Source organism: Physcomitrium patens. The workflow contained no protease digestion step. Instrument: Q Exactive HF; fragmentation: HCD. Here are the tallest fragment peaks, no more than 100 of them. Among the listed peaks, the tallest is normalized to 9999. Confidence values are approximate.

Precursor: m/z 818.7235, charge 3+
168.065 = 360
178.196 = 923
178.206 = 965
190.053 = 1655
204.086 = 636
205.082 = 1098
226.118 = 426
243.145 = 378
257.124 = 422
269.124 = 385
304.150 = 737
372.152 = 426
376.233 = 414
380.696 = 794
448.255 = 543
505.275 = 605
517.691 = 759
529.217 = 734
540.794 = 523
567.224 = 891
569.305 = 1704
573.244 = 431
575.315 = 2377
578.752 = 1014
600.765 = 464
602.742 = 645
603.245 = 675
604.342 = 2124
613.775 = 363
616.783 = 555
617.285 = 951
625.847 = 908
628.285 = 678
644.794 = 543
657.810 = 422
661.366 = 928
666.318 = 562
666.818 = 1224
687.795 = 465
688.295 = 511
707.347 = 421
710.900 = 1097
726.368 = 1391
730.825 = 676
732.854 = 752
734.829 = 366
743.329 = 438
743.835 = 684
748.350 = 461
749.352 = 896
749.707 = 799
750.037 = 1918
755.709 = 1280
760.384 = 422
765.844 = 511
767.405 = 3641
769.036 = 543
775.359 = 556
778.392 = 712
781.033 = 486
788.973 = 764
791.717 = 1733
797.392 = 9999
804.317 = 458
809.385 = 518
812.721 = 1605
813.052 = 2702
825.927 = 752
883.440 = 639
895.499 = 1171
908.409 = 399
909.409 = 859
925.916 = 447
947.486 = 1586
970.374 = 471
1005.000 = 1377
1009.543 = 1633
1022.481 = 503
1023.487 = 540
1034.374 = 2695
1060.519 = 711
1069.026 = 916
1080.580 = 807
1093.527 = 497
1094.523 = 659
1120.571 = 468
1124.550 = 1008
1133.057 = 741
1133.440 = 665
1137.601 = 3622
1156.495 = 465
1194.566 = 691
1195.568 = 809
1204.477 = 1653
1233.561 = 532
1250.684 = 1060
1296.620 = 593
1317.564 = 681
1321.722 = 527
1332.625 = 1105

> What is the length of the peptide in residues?
The peptide is 22 residues long.

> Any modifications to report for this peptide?
Yes (acetylation on the N-terminus and oxidation on M1).

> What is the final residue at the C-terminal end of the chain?
The residue is leucine or isoleucine (L/I).

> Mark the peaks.
797.392: precursor-CH4SO^3
767.405: y7
1137.601: y11
813.052: precursor-NH3^3
1034.374: b8
604.342: y6
569.305: y11^2
190.053: b1
1204.477: b10
1009.543: y9
812.721: precursor-H2O^3
947.486: y18^2
1005.000: y19^2
755.709: y21^3
895.499: y8
710.900: y14^2
1250.684: y12
1124.550: y21-NH3^2
661.366: y13^2
1069.026: y20^2
625.847: y12^2
567.224: b9^2
1080.580: y10
517.691: b8^2
825.927: y16^2
1133.057: y21^2
1060.519: y20-NH3^2
1317.564: b11
603.245: b10^2 isotope
1133.440: b9
602.742: b10^2
883.440: y17^2
505.275: y9^2
448.255: y8^2
1321.722: y13
540.794: y10^2
688.295: b12^2 isotope
970.374: b8-CH4SO
1120.571: y11-NH3
687.795: b12^2
804.317: b6
925.916: b16^2
372.152: int(QQD)
257.124: int(QQ)
243.145: int(NK)

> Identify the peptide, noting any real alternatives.
[Acetyl]-M[Oxidation]QQDKDDDVALGANKYGTRSAL
Reliability: confident
Next best: none close